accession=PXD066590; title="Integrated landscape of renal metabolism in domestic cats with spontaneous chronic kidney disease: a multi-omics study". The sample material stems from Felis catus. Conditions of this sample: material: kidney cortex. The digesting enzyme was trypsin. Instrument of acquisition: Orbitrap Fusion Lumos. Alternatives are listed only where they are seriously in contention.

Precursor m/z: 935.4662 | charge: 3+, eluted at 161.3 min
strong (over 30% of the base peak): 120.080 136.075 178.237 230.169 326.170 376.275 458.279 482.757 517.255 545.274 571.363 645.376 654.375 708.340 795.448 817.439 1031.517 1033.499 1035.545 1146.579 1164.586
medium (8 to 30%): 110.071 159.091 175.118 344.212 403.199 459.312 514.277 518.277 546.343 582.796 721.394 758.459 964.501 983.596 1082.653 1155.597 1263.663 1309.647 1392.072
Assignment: (+229.16)-AEDYPIDLYYLMDLSYSM(+15.99)K(+229.16) [low]; or (+229.16)-AEDYPIDLYYLM(+15.99)DLSYSMK(+229.16) [low]
Protein: Integrin beta-1 (ITGB1, P53713)
Residues: 138-156
Organism: Felis catus
Assigned peaks (top candidate): 136.075 (imm(Y)), 230.169 (tag ion), 326.170 (internal PID), 376.275 (y1), 459.312 (y2-64), 545.274 (b3), 546.343 (y3-64), 708.340 (b4), 1033.499 (b7), 1146.579 (b8), 1309.647 (b9)